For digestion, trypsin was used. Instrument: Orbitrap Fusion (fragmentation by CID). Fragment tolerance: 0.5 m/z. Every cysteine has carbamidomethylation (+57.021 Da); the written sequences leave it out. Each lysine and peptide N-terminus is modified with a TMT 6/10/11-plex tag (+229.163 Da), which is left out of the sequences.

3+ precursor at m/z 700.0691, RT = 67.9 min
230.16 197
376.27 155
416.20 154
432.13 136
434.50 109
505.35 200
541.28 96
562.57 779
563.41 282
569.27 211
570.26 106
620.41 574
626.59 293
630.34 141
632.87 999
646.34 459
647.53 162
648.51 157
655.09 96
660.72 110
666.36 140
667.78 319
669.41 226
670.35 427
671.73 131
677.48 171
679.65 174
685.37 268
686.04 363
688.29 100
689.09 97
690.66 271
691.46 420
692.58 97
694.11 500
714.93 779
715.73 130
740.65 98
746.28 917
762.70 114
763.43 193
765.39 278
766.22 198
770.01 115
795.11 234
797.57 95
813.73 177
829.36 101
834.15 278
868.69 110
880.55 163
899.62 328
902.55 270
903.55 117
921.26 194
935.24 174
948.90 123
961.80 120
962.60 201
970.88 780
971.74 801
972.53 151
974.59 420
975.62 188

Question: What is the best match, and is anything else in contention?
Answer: AMHTPKPSVGEEK
Estimated probability: 99%

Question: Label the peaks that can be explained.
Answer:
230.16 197 none
376.27 155 y(1)
416.20 154 none
432.13 136 b(2)
434.50 109 none
505.35 200 y(2)
541.28 96 a(3)
562.57 779 none
563.41 282 none
569.27 211 b(3)
570.26 106 b(3) M+1
620.41 574 none
626.59 293 none
630.34 141 none
632.87 999 none
646.34 459 none
647.53 162 none
648.51 157 none
655.09 96 b(8)^2
660.72 110 none
666.36 140 y(8)^2
667.78 319 none
669.41 226 none
670.35 427 b(4)
671.73 131 none
677.48 171 none
679.65 174 none
685.37 268 none
686.04 363 none
688.29 100 none
689.09 97 none
690.66 271 none
691.46 420 y(4)
692.58 97 y(4) M+1
694.11 500 p-H2O^3
714.93 779 y(9)^2
715.73 130 none
740.65 98 none
746.28 917 none
762.70 114 none
763.43 193 none
765.39 278 y(10)^2
766.22 198 none
770.01 115 none
795.11 234 none
797.57 95 b(11)^2
813.73 177 none
829.36 101 none
834.15 278 y(11)^2
868.69 110 none
880.55 163 none
899.62 328 y(12)^2
902.55 270 none
903.55 117 none
921.26 194 none
935.24 174 none
948.90 123 none
961.80 120 none
962.60 201 none
970.88 780 none
971.74 801 none
972.53 151 none
974.59 420 y(7)
975.62 188 y(7) M+1

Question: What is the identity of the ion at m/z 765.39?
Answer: Peak m/z 765.39 -> y(10)^2: the last 10 residues (TPKPSVGEEK), charge 2+.